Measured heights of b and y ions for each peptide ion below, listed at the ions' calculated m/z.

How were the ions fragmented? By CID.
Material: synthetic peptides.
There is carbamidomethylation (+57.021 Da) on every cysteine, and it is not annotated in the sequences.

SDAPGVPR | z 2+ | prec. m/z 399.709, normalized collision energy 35
[
* 175.119,3 [y1]
* 203.066,18 [b2]
* 263.161,74 [y5²⁺]
* 272.172,42 [y2]
* 274.103,63 [b3]
* 298.679,53 [y6²⁺]
* 356.193,3 [y7²⁺]
* 371.240,8 [y3]
* 428.262,16 [y4]
* 525.314,100 [y5]
* 527.246,18 [b6]
* 596.352,20 [y6]
]

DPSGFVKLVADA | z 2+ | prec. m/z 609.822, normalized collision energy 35
[
* 205.082,11 [y2]
* 213.087,4 [b2]
* 276.119,12 [y3]
* 300.119,5 [b3]
* 357.140,4 [b4]
* 375.187,3 [y4]
* 422.732,2 [b8²⁺]
* 472.266,9 [b9²⁺]
* 488.271,6 [y5]
* 504.209,27 [b5]
* 507.785,12 [b10²⁺]
* 552.308,9 [y11²⁺]
* 565.298,100 [b11²⁺]
* 603.277,9 [b6]
* 616.366,13 [y6]
* 715.435,31 [y7]
* 731.372,7 [b7]
* 844.456,13 [b8]
* 862.503,12 [y8]
* 919.525,17 [y9]
* 943.525,59 [b9]
* 1006.557,7 [y10]
* 1014.562,36 [b10]
* 1129.589,1 [b11]
]

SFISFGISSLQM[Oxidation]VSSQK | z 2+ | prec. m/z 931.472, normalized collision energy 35
[
* 275.171,1 [y2]
* 348.192,2 [b3]
* 362.203,15 [y3]
* 435.224,3 [b4]
* 449.235,31 [y4]
* 548.304,10 [y5]
* 555.777,3 [y10²⁺]
* 582.292,2 [b5]
* 639.314,7 [b6]
* 640.829,5 [y12²⁺]
* 695.339,21 [y6]
* 714.364,6 [y13²⁺]
* 752.398,17 [b7]
* 757.880,13 [y14²⁺]
* 814.422,11 [y15²⁺]
* 823.398,36 [y7]
* 839.430,10 [b8]
* 887.956,3 [y16²⁺]
* 936.482,2 [y8]
* 1023.514,45 [y9]
* 1039.546,6 [b10]
* 1110.546,100 [y10]
* 1167.604,8 [b11]
* 1223.630,13 [y11]
* 1280.651,40 [y12]
* 1314.640,7 [b12]
* 1413.708,27 [b13]
* 1427.720,10 [y13]
* 1500.740,20 [b14]
* 1514.752,8 [y14]
* 1587.772,3 [b15]
* 1715.831,5 [b16]
]

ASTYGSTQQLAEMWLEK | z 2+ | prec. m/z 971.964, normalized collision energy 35
[
* 276.155,3 [y2]
* 389.239,25 [y3]
* 423.187,2 [b4]
* 480.209,5 [b5]
* 567.241,2 [b6]
* 575.319,56 [y4]
* 638.324,2 [y10²⁺]
* 668.289,3 [b7]
* 688.848,1 [y11²⁺]
* 706.359,59 [y5]
* 732.364,2 [y12²⁺]
* 760.874,23 [y13²⁺]
* 796.347,10 [b8]
* 835.402,67 [y6]
* 842.406,58 [y14²⁺]
* 892.930,47 [y15²⁺]
* 906.439,100 [y7]
* 924.406,15 [b9]
* 936.446,14 [y16²⁺]
* 1019.523,71 [y8]
* 1037.490,24 [b10]
* 1108.527,18 [b11]
* 1147.582,59 [y9]
* 1237.570,23 [b12]
* 1275.640,45 [y10]
* 1368.610,23 [b13]
* 1376.688,34 [y11]
* 1463.720,29 [y12]
* 1520.741,56 [y13]
* 1554.689,21 [b14]
* 1667.773,8 [b15]
* 1683.805,4 [y14]
* 1796.816,10 [b16]
]

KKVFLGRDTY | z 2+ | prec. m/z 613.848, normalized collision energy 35
[
* 182.081,2 [y1]
* 257.197,11 [b2]
* 283.129,5 [y2]
* 356.266,12 [b3]
* 398.156,2 [y3]
* 415.274,5 [b7²⁺]
* 472.787,17 [b8²⁺]
* 485.753,4 [y8²⁺]
* 503.334,7 [b4]
* 523.311,32 [b9²⁺]
* 549.801,100 [y9²⁺]
* 554.257,4 [y4]
* 724.362,23 [y6]
* 829.541,3 [b7]
* 871.431,68 [y7]
* 944.568,9 [b8]
* 970.499,79 [y8]
* 1045.615,3 [b9]
* 1098.594,18 [y9]
]

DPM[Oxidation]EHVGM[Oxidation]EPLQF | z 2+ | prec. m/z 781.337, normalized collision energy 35
[
* 294.145,6 [y2]
* 489.165,2 [b4]
* 504.282,19 [y4]
* 578.226,5 [b10²⁺]
* 626.224,5 [b5]
* 633.324,4 [y5]
* 634.768,15 [b11²⁺]
* 675.297,3 [y11²⁺]
* 698.797,100 [b12²⁺]
* 723.823,8 [y12²⁺]
* 725.292,8 [b6]
* 837.381,5 [y7]
* 929.349,10 [b8]
* 936.450,3 [y8]
* 1058.392,42 [b9]
* 1073.508,2 [y9]
* 1155.445,1 [b10]
* 1202.551,1 [y10]
* 1268.529,21 [b11]
]

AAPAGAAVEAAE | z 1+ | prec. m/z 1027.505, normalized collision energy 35
[
* 368.193,4 [b5]
* 439.230,4 [b6]
* 510.267,8 [b7]
* 609.336,17 [b8]
* 717.341,3 [y8]
* 738.378,34 [b9]
* 809.415,54 [b10]
* 880.452,100 [b11]
* 885.431,53 [y10]
]

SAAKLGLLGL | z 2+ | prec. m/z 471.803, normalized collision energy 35
[
* 159.076,20 [b2]
* 189.123,28 [y2]
* 230.114,7 [b3]
* 302.207,20 [y3]
* 358.208,12 [b4]
* 377.745,4 [b8²⁺]
* 392.768,10 [y8²⁺]
* 406.255,18 [b9²⁺]
* 415.292,8 [y4]
* 428.287,4 [y9²⁺]
* 528.314,9 [b6]
* 585.397,22 [y6]
* 641.398,32 [b7]
* 713.492,26 [y7]
* 754.482,70 [b8]
* 784.529,100 [y8]
* 811.504,23 [b9]
]